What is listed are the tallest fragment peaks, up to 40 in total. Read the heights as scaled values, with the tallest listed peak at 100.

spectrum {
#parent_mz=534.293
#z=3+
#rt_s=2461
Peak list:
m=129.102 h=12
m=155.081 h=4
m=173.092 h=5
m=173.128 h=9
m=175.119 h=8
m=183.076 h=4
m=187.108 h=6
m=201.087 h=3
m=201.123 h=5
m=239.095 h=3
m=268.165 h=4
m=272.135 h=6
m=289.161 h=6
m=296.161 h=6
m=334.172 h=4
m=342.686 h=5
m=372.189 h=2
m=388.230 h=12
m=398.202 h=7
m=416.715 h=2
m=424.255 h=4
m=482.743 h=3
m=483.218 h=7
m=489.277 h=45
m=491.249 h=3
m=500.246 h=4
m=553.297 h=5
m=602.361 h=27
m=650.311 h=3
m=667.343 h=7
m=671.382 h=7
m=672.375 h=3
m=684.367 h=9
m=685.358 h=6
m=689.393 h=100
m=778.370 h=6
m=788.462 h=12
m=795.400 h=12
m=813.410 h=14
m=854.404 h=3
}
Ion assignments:
175.119  y1
289.161  y2
388.230  y3
489.277  y4
602.361  y5
689.393  y6
788.462  y7
201.087  b2
813.410  b7
272.135  y2-17
671.382  y6-18
183.076  b2-18
296.161  b3-18
424.255  b4-18
553.297  b5-18
667.343  b6-18
334.172  b6-18^2+
795.400  b7-18
398.202  b7-18^2+
491.249  b9-18^2+
173.092  a2
173.128  int SL-28
187.108  int VS
201.123  int SL
372.189  int KEN
500.246  int KENQ
Top candidate: EALKENQVSLTVNR (prob. 99%)
PTMs: none
Calculated monoisotopic mass: 1599.8580 Da
Intensity explained: 82%
Bond coverage: 8 of 13
From protein: Immunoglobulin superfamily member 6 (IGSF6, O95976)
Location: 94-107
Organism: Homo sapiens
Precursor neutral mass: 1599.857 Da

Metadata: This one is from Homo sapiens. The protease used was trypsin. Frag. method: HCD.